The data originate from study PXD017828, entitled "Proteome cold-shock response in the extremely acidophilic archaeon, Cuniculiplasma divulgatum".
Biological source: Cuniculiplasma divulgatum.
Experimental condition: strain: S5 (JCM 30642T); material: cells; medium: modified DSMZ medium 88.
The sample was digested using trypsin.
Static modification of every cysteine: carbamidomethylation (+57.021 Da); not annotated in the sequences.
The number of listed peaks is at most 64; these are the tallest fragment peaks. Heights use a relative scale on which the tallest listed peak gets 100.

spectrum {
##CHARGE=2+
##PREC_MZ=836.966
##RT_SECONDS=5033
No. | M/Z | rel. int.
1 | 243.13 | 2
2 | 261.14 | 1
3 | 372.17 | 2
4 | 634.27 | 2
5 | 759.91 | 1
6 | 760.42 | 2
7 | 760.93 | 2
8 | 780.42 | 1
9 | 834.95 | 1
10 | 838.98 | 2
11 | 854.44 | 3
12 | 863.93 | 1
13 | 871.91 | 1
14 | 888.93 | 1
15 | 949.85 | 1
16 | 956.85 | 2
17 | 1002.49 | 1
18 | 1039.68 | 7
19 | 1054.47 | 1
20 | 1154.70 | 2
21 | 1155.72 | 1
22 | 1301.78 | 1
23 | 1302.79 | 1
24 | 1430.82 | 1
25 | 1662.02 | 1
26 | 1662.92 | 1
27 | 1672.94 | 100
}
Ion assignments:
1039.68	y9
1154.70	y10 +D
1301.78	y11 +F
1430.82	y12 +E
780.42	y13^2 +E
243.13	b2 +LE
372.17	b3 +E
634.27	b5 +FD
1302.79	y11 13C
Sequence: LEEFDPELLTLIIK, probability 0.90
Modifications: none
Elemental formula: C79H129N15O24
Intensity explained: 14%
Backbone bonds with an ion: 5 of 13
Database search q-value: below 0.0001
Neutral mass: 1671.917 Da